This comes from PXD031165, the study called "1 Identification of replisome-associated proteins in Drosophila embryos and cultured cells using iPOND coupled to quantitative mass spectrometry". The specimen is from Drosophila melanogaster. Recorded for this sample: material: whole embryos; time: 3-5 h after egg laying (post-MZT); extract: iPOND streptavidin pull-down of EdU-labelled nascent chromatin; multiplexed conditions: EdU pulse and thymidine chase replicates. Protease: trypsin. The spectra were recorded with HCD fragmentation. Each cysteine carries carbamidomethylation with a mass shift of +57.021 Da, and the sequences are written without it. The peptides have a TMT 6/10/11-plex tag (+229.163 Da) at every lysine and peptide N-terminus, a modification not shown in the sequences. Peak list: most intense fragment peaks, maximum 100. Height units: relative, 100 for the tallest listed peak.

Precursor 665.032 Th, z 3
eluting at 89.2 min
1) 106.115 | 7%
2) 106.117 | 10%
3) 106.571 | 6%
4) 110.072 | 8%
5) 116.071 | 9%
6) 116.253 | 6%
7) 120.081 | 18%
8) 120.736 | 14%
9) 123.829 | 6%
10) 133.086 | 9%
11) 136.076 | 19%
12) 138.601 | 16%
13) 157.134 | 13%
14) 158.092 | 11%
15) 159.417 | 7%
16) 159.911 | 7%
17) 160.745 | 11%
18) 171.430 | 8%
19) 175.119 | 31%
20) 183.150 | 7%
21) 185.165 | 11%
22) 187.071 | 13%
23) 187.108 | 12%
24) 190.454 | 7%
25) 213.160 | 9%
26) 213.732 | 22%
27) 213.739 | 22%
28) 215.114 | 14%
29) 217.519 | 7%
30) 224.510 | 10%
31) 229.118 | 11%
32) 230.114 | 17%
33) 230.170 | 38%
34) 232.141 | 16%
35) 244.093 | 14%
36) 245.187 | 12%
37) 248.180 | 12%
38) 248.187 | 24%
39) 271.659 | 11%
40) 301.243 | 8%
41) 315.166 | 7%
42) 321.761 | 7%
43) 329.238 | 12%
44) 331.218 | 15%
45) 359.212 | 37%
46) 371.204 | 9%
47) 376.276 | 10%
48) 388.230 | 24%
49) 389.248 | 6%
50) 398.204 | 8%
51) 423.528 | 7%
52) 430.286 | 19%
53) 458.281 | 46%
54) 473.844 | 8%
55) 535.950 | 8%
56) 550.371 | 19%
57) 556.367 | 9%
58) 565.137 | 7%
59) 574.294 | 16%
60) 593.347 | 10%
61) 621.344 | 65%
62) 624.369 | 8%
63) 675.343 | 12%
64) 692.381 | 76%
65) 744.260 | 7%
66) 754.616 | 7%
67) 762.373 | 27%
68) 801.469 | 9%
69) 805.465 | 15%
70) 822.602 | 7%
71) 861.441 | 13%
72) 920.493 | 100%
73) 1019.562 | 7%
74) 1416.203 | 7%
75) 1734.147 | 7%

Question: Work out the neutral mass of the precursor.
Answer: It is 1992.074 Da, since (m/z − 1.00728) × 3 gives that value.

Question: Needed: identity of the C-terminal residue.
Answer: Arginine, symbol R.

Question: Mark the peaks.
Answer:
175.119	y1
232.141	y2
388.230	y4
574.294	y6
675.343	y7
762.373	y8
861.441	y9
359.212	b1
458.281	b2
621.344	b3
692.381	b4
805.465	b5
920.493	b6
1019.562	b7
158.092	y1-NH3
215.114	y2-NH3
371.204	y4-NH3
331.218	a1
430.286	a2
593.347	a3
185.165	internal VI-CO
187.071	internal GE
187.108	internal VS
213.160	internal VI
229.118	internal ID
244.093	internal GEG
136.076	immonium Y
230.170	cleaved tag

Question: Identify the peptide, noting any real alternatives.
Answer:
1. EVYAIDVIVSTGEGVGR (0.99)

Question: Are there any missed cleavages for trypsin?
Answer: No.

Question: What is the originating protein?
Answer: LD30448p (CG10576, Q5U0Z2), residues 222 to 238; it is shared, with other genes numbering 1.